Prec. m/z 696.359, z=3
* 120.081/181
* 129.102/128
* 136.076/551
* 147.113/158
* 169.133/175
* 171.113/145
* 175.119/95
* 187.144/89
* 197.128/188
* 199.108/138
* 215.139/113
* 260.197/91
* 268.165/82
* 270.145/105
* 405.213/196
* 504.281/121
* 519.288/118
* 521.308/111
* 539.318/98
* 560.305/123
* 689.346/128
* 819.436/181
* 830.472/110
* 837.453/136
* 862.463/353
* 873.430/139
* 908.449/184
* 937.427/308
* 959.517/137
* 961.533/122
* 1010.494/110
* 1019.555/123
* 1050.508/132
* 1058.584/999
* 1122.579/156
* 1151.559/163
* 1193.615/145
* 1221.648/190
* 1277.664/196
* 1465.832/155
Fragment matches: 147.113 [y1], 260.197 [y2], 560.305 [y5], 689.346 [y6], 937.427 [y8], 1050.508 [y9], 1151.559 [y10], 539.318 [b5], 837.453 [b8], 129.102 [y1-H2O], 873.430 [y8-CH4SO], 521.308 [b5-H2O], 819.436 [b8-H2O], 1019.555 [b10-H2O]
Top candidate: QPITVPSNVTLTM[Oxidation]EGQDLK 0.99
Order not shown by the fragments: Q1-V5, P6-N8, T12-M13, G15-D17

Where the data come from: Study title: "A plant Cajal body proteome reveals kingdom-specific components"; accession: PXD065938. This one is from Nicotiana benthamiana. The sample: material: leaf nuclear fractions and isolated Cajal bodies; extract: fluorescence-activated sorted nuclei and particles, crosslink reversed; method: label-free, Orbitrap Exploris 480, top20 HCD; pooled peak list. Cleaved with trypsin. These are deconvoluted peaks, so an ion of higher charge, the precursor included, can appear at its 1+ m/z.